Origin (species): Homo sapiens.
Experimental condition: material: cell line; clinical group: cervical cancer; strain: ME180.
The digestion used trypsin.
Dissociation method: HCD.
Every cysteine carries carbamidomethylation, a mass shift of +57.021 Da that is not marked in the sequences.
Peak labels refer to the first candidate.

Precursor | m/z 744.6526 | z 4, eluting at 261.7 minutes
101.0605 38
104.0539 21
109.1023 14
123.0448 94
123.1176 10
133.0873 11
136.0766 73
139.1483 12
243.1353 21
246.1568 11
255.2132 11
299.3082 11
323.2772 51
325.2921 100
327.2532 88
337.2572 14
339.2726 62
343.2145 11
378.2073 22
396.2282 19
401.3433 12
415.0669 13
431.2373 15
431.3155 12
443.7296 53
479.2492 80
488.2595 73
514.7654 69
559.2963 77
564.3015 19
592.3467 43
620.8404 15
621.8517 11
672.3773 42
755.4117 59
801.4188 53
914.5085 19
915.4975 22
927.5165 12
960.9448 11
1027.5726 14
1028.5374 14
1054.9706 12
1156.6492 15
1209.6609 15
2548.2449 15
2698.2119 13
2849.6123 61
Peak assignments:
mz,ion
104.0539,Imm-M
136.0766,Imm-Y
246.1568,y2
431.2373,y4
488.2595,y5
559.2963,y6
672.3773,y7
801.4188,y8
914.5085,y9
1209.6609,y12-18
First choice: IGVGAPVYMAAVLEYLTAEILELAGNAAR
ID confidence: moderate, 80%
Also possible: ISVGAPVYMAAVIEYLAAEILELAGNAAR - very weak, 10%
The evidence is split between these peptides.
Measured neutral mass: 2974.581 Da